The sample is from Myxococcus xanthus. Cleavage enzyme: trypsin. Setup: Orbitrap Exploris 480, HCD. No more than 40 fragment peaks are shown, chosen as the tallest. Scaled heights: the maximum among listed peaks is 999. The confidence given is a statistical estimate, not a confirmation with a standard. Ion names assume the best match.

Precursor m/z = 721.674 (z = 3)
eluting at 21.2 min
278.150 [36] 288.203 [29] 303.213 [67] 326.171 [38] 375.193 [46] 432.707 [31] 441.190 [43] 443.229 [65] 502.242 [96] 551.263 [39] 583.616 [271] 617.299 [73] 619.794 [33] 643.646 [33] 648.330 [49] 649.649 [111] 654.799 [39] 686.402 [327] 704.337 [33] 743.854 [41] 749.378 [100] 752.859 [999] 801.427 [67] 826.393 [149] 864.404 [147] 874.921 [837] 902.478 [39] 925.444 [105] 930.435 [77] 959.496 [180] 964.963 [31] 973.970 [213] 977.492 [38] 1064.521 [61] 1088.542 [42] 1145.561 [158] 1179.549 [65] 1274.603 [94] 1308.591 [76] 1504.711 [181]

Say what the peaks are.
303.213: y2
648.330: y5
749.378: y6
375.193: y6^2
864.404: y7
432.707: y7^2
977.492: y8
1064.521: y9
1179.549: y10
1308.591: y11
654.799: y11^2
704.337: y12^2
1504.711: y13
752.859: y13^2
826.393: y14^2
874.921: y15^2
925.444: y16^2
617.299: y16^3
973.970: y17^2
649.649: y17^3
743.854: y13-H2O^2
964.963: y17-H2O^2
326.171: PVE internal
443.229: PTPF internal

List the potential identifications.
SEPTPFPVEDSIDTSEEKR (very strong)